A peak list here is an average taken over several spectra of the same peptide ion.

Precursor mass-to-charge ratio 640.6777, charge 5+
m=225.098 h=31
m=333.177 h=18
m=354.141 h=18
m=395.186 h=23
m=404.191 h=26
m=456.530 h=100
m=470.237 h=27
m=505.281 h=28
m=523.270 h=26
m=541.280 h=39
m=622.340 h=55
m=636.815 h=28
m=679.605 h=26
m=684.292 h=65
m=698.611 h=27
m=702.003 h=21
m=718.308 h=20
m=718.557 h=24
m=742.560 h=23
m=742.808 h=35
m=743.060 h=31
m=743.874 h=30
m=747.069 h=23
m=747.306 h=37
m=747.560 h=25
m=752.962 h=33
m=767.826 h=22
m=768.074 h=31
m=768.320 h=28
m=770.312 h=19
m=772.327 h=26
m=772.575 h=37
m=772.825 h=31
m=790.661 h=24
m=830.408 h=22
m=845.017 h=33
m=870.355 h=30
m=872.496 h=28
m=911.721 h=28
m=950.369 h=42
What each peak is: 333.177 [y3 +EGK] | 470.237 [y4 +H] | 404.191 [y7²⁺ +EHA] | 684.292 [y11²⁺] | 456.530 [y11³⁺] | 770.312 [y13²⁺ +GD] | 870.355 [y15²⁺ +AE] | 950.369 [y16²⁺ +C[Carbamidomethyl]] | 679.605 [y17³⁺ +H] | 698.611 [y18³⁺ +G] | 752.962 [y19³⁺ +Y] | 790.661 [y20³⁺ +L] | 845.017 [y21³⁺ +Y] | 911.721 [y23³⁺ +SL] | 830.408 [b7] | 395.186 [y7-H2O²⁺] | 225.098 [int(HS)] | 354.141 [int(TN[Deamidated]H)]
Possible sequences:
  LTN[Deamidated]HSLYLYGHC[Carbamidomethyl]AEGDC[Carbamidomethyl]REDEHAHEGK 0.99
Mods: deamidation on N3, carbamidomethylation on C12 and carbamidomethylation on C17; Monoisotopic mass: 3198.3520 Da; Explained intensity: 48%; Protein: Ferric uptake regulation protein (fur, P0A9A9); Location: 122-148; Taxon: Escherichia coli

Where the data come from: Species of origin: Escherichia coli. Peptides were fragmented with HCD.